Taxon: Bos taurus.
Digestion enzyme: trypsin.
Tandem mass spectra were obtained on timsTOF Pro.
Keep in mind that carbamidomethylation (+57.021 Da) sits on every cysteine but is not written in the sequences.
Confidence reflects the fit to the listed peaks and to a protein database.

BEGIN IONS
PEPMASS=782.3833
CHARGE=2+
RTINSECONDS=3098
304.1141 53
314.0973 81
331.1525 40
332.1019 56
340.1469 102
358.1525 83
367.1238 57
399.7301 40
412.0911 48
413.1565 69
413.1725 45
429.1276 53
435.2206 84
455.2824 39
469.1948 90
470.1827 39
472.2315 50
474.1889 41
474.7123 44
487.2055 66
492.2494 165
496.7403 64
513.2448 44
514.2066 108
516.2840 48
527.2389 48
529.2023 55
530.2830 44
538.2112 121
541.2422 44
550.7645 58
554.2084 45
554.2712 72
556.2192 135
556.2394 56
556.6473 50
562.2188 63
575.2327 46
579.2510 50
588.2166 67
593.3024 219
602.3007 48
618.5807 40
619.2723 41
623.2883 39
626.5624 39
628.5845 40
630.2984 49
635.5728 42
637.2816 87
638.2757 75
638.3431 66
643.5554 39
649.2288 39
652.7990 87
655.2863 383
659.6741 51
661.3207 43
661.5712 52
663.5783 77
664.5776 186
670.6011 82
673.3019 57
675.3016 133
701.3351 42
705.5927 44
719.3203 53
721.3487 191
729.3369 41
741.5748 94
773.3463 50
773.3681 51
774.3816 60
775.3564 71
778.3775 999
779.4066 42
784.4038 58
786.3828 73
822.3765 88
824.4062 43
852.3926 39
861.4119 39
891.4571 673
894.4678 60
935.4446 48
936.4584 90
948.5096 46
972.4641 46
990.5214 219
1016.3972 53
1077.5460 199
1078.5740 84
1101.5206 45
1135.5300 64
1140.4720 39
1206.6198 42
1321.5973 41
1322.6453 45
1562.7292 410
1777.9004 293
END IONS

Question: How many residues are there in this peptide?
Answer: Peptide length = 14 residues.

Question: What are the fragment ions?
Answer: 492.25 [y4] | 593.30 [y5] | 721.35 [y6] | 778.38 [y7] | 891.46 [y8] | 990.52 [y9] | 1077.55 [y10] | 1206.62 [y11] | 661.32 [y12 2+] | 358.15 [b3] | 487.21 [b4] | 673.30 [b6] | 786.38 [b7] | 530.28 [y10-H2O 2+] | 652.80 [y12-NH3 2+] | 340.15 [b3-H2O] | 469.19 [b4-H2O] | 556.22 [b5-H2O] | 655.29 [b6-H2O] | 773.37 [prec-H2O 2+]

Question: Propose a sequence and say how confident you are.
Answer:
  EIDESVLGQTGPYR [0.99]

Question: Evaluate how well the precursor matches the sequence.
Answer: The error is -3.6 ppm, given a calculated m/z of 782.3861.

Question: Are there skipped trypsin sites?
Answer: None were missed.